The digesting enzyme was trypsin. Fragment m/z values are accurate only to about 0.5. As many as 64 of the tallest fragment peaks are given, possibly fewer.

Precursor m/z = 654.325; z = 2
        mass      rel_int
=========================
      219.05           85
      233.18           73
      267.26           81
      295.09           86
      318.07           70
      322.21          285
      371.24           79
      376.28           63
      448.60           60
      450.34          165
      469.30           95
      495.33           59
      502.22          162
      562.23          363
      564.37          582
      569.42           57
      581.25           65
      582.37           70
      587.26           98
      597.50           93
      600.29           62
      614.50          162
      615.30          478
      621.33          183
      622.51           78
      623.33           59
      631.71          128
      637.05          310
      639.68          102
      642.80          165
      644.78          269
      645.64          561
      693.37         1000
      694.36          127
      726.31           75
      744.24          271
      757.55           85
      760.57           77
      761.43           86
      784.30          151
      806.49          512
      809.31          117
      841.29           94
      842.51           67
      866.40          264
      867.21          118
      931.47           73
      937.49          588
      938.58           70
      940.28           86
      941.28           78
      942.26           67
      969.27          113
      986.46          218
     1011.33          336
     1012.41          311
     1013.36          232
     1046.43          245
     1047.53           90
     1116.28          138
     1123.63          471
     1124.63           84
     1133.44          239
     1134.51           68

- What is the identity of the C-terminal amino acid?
  Arginine, i.e. R.

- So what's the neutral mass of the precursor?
  Mass (neutral) 1306.635 Da, computed as (m/z − 1.00728) × 2.

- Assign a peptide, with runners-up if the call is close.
  AIGEMIENQFR - confident, 99%

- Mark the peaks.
  322.21: y2, 371.24: b4, 450.34: y3, 469.30: y7^2, 502.22: b5, 562.23: y9^2, 564.37: y4, 615.30: b6, 645.64: prec-18^2, 693.37: y5, 694.36: y5 isotope, 726.31: b7-18, 744.24: b7, 806.49: y6, 937.49: y7, 938.58: y7 isotope, 986.46: b9, 1123.63: y9, 1124.63: y9 isotope, 1133.44: b10, 1134.51: b10 isotope

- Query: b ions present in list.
  b4, b5, b6, b7, b9 and b10.

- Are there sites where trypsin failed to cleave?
  No missed sites.

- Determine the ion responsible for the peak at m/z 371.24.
  That's b4 at m/z 371.24, in other words the first 4 residues (AIGE), charge 1+.

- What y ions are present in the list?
  y2, y3, y4, y5, y6, y7 and y9.